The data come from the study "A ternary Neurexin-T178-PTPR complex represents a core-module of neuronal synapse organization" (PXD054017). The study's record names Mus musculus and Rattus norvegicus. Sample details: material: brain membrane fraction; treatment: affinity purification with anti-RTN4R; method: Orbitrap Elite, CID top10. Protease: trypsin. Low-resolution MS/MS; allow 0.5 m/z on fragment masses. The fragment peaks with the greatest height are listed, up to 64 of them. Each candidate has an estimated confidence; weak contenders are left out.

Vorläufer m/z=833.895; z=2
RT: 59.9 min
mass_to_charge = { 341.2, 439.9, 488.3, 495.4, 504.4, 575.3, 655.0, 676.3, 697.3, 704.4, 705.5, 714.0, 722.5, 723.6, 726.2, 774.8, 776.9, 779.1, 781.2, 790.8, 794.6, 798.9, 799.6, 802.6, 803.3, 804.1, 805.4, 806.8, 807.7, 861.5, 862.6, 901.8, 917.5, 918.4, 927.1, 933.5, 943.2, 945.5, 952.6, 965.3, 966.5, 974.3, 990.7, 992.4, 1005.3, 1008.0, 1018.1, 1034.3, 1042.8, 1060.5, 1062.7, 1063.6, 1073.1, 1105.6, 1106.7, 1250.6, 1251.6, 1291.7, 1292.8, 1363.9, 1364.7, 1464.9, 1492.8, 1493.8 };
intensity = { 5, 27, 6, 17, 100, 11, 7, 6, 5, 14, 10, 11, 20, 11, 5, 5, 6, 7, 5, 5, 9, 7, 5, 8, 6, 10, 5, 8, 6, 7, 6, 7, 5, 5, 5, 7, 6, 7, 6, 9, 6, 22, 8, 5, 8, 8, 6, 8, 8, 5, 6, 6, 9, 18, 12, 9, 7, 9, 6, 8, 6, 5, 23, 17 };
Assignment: [+27.9949]-SAATWDERFSALER
Estimated confidence: 75%
Alternative assignments: S[+27.9949]AATWDERFSALER (5%)
Positional isomers that this scan does not fully resolve.
Neutral mass: 1665.775 Da
Fragment annotation under the best match: 504.4 [y(8)^2] | 439.9 [y(7)^2] | 1492.8 [b(13)] | 722.5 [y(6)] | 1105.6 [y(9)-NH3] | 495.4 [y(8)-H2O^2] | 1493.8 [b(13) iso1] | 704.4 [y(6)-H2O] | 1106.7 [y(9)-NH3 iso1] | 723.6 [y(6) iso1] | 575.3 [y(5)] | 1291.7 [y(10)-NH3] | 1250.6 [b(11)] | 1363.9 [b(12)] | 990.7 [y(8)-NH3] | 945.5 [b(8)] | 1251.6 [b(11) iso1] | 861.5 [y(7)-NH3] | 655.0 [y(10)^2] | 1292.8 [y(10)-NH3 iso1] | 488.3 [y(4)] | 1364.7 [b(12) iso1] | 917.5 [a(8)] | 341.2 [b(4)-H2O]